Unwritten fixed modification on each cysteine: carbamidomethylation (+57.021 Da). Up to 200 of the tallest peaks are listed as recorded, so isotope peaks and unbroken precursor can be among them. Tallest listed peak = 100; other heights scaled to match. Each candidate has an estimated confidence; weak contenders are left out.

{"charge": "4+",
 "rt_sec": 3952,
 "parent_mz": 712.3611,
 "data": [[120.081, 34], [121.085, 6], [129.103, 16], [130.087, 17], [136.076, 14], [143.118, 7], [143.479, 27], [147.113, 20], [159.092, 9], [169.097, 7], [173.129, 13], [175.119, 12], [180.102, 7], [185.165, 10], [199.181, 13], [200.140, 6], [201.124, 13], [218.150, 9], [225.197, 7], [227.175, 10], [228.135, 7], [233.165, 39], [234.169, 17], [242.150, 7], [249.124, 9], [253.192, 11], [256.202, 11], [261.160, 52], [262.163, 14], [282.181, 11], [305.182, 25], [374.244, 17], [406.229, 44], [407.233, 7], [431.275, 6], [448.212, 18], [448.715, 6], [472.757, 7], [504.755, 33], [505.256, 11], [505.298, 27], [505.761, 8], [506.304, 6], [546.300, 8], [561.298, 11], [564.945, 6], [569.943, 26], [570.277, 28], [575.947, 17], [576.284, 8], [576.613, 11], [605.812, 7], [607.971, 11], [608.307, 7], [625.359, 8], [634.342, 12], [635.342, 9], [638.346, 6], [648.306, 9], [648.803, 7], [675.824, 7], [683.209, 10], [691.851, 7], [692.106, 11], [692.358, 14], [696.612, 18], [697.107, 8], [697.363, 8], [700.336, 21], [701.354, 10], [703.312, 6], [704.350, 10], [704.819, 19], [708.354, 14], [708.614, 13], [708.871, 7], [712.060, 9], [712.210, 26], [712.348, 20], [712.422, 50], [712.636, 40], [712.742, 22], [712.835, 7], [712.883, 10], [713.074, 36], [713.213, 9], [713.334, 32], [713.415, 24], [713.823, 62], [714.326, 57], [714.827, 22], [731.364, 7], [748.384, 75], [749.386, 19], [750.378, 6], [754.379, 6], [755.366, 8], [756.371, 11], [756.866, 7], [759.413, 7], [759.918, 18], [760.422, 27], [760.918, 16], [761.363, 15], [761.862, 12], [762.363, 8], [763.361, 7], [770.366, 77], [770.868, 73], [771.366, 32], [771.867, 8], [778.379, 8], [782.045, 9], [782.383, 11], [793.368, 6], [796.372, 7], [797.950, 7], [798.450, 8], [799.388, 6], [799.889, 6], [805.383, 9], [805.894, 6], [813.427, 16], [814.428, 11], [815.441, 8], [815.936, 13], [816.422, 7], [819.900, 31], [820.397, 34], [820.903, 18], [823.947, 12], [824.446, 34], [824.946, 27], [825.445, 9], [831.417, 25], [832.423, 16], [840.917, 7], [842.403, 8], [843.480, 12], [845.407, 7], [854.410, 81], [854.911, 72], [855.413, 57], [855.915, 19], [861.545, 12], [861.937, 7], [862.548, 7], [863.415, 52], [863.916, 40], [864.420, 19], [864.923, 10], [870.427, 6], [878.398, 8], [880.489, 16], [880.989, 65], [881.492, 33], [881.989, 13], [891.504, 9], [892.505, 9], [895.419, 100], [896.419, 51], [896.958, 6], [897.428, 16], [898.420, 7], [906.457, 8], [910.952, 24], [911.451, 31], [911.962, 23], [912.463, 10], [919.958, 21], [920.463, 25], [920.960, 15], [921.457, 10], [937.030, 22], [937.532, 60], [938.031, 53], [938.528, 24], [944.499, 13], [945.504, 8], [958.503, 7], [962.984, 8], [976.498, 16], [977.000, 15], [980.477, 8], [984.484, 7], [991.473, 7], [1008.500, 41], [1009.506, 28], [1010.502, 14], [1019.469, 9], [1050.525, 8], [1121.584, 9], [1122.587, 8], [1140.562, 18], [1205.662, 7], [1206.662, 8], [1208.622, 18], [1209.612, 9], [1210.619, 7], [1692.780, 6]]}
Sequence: EFDNKGVRDYAMIVSLLM[Oxidation]NEVTSAK
Match probability: 90%
Modified residues: oxidation on M18; Calculated monoisotopic mass: 2845.3990 Da; Precursor error: +5.7 ppm; Explained intensity: 49%; Stretches of unproven order: F2-A11, M12-I13
Ions assigned: [(895.42, "y8"), (854.41, "b15-18^2"), (770.37, "b13^2"), (748.38, "y7"), (770.87, "b13^2+i"), (854.91, "b15-18^2+i"), (855.41, "b15-18^2+2i"), (863.42, "b15^2"), (896.42, "y8+i"), (406.23, "y4"), (1008.50, "y9"), (863.92, "b15^2+i"), (820.40, "b14^2+i"), (120.08, "imm(F)"), (504.76, "y9^2"), (771.37, "b13^2+2i"), (819.90, "b14^2"), (911.45, "b16-17^2"), (1009.51, "y9+i"), (505.30, "y5"), (831.42, "y8-64"), (920.46, "b16^2+i"), (305.18, "y3"), (910.95, "b16-18^2"), (919.96, "b16^2"), (147.11, "y1"), (749.39, "y7+i"), (864.42, "b15^2+2i"), (704.82, "b12-18^2"), (855.92, "b15-18^2+3i"), (1208.62, "y11"), (820.90, "b14^2+2i"), (448.21, "y8^2"), (575.95, "b15^3"), (130.09, "y1-17"), (129.10, "y1-18"), (897.43, "y8+2i"), (976.50, "b17^2"), (832.42, "y8-64+i"), (761.36, "b13-18^2"), (977.00, "b17^2+i"), (920.96, "b16^2+2i"), (136.08, "imm(Y)"), (1010.50, "y9+2i"), (201.12, "y2-17"), (199.18, "LL-28 internal"), (944.50, "y9-64"), (761.86, "b13-18^2+i"), (634.34, "y6"), (505.26, "y9^2+i"), (561.30, "y10^2"), (864.92, "b15^2+3i"), (227.18, "LL internal"), (921.46, "b16^2+3i"), (635.34, "y6+i"), (1121.58, "y10"), (648.31, "b11^2"), (249.12, "a2"), (218.15, "y2"), (505.76, "y9^2+2i"), (762.36, "b13-18^2+2i"), (771.87, "b13^2+3i"), (576.28, "b15^3+i"), (878.40, "y8-17"), (945.50, "y9-64+i"), (906.46, "y24^3"), (1122.59, "y10+i"), (648.80, "b11^2+i"), (407.23, "y4+i"), (472.76, "y9-64^2"), (731.36, "y7-17"), (991.47, "y9-17"), (121.09, "imm(F)+i"), (448.72, "y8^2+i"), (200.14, "y2-18"), (506.30, "y5+i")]

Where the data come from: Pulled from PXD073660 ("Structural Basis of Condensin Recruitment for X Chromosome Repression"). The sample originates from Caenorhabditis elegans. Conditions of this sample: treatment: BS3 cross-linking; dose: 0.5 mM BS3; extract: in-gel trypsin digest of cross-linked bands. Protease used: trypsin. The spectra were recorded on Orbitrap Ascend.